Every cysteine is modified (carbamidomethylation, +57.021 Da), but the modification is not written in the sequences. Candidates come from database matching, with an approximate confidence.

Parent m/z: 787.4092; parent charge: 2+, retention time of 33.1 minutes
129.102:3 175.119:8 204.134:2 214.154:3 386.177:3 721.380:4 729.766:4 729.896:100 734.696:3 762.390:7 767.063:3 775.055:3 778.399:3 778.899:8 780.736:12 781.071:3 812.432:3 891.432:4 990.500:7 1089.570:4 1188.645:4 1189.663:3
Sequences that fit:
1. DNRVVVEGVNMVSR - 0.99
PTMs: none
Chemical formula: C64H112N22O22S
Cleavages seen: 7 of 13
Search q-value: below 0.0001
From protein: Large ribosomal subunit protein uL24 (rplX, B8H4E5)
Residues: 32-45
Taxon: Caulobacter vibrioides
Measured neutral mass: 1572.804 Da
Residues whose order the peaks leave open: N2-R3, G8-S13
Labelled peaks: y1 at 175.119, b3 at 386.177, y13-NH3²⁺ at 721.380, y13²⁺ at 729.896, y7 at 762.390, prec-H2O²⁺ at 778.399, prec-NH3²⁺ at 778.899, b7 at 812.432, y8 at 891.432, y9 at 990.500, y10 at 1089.570, y11 at 1188.645

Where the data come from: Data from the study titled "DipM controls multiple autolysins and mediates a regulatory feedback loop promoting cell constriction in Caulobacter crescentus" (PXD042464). Sample source (organism): Caulobacter vibrioides. Sample details: strain: NA1000 derivative; material: cells; extract: anti-FLAG co-immunoprecipitation after formaldehyde crosslinking. The protease used was trypsin. The fragmentation method was HCD, and the measurements were made on Q Exactive Plus.